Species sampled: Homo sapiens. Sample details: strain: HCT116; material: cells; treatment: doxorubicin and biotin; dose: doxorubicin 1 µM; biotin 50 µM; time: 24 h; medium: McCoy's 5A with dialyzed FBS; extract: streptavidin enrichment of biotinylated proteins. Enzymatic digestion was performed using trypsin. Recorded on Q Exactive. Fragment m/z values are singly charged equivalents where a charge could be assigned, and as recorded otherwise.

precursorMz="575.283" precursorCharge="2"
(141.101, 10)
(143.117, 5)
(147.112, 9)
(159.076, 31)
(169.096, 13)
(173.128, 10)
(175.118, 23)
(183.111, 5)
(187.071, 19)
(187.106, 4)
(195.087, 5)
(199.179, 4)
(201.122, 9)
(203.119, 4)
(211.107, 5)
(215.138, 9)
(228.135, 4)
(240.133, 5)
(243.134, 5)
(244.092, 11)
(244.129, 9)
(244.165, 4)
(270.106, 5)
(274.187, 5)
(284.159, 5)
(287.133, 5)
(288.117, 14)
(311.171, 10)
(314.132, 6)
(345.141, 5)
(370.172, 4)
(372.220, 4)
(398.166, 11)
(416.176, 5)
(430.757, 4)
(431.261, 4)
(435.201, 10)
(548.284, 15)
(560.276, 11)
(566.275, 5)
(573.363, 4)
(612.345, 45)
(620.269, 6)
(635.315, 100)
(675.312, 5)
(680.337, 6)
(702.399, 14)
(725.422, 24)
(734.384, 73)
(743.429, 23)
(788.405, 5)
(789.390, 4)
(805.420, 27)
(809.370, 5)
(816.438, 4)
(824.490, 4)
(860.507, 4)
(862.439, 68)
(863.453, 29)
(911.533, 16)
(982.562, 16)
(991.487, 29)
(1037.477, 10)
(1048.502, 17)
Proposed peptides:
1) TGEGAVSLMER, 99%
Share of listed intensity explained: 59%
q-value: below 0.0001
Protein match: Anaphase-promoting complex subunit 5 (ANAPC5, Q9UJX4)
Protein's organism: Homo sapiens
Measured neutral mass: 1148.551 Da
Peak assignments: 175.118 -> y1, 435.201 -> y3, 548.284 -> y4, 635.315 -> y5, 734.384 -> y6, 805.420 -> y7, 862.439 -> y8, 991.487 -> y9, 1048.502 -> y10, 159.076 -> b2, 288.117 -> b3, 345.141 -> b4, 416.176 -> b5, 287.133 -> y2-NH3, 270.106 -> b3-H2O, 398.166 -> b5-H2O, 566.275 -> p-H2O 2+, 169.096 -> int(VS-H2O), 173.128 -> int(SL-CO), 183.111 -> int(SL-H2O), 187.071 -> int(GE), 187.106 -> int(VS), 201.122 -> int(SL), 228.135 -> int(GAV), 244.092 -> int(GEG)